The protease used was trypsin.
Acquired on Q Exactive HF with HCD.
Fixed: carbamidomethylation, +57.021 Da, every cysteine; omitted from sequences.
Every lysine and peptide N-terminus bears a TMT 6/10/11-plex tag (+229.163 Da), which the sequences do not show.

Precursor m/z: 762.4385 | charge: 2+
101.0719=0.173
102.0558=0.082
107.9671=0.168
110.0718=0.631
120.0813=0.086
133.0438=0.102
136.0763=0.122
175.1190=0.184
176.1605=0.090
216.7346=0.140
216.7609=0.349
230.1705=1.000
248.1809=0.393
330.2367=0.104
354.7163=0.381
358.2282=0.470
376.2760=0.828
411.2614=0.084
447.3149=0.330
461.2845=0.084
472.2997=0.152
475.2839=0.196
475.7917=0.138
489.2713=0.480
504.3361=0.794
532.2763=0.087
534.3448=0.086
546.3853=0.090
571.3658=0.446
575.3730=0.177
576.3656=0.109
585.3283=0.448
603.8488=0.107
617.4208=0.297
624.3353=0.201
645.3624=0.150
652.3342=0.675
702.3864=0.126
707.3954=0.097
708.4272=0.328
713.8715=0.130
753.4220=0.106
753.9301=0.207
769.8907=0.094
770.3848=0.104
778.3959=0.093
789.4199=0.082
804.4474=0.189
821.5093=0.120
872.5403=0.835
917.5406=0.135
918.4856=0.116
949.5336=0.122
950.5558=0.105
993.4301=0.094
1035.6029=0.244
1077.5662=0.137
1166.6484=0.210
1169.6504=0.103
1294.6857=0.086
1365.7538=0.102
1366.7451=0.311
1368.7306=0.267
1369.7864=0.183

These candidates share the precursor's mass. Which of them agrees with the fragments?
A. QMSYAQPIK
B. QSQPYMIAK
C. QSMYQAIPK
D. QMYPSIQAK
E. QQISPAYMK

The answer is D.

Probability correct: 0.99
Peak labels: 376.2760 [y1]; 447.3149 [y2]; 575.3730 [y3]; 872.5403 [y6]; 1035.6029 [y7]; 1166.6484 [y8]; 358.2282 [b1]; 489.2713 [b2]; 652.3342 [b3]; 1077.5662 [b7]; 330.2367 [a1]; 624.3353 [a3]; 753.9301 [prec-NH3(2+)]; 101.0719 [immonium Q]; 136.0763 [immonium Y]; 230.1705 [intact tag]
Likely co-fragmented peptide: ACALGSEQSGSSCVPCPPGHYIEK/4 at m/z 763.12, with 532.2763 [b3]; 645.3624 [b4]; 702.3864 [b5]; 789.4199 [b6]; 1169.6504 [y8]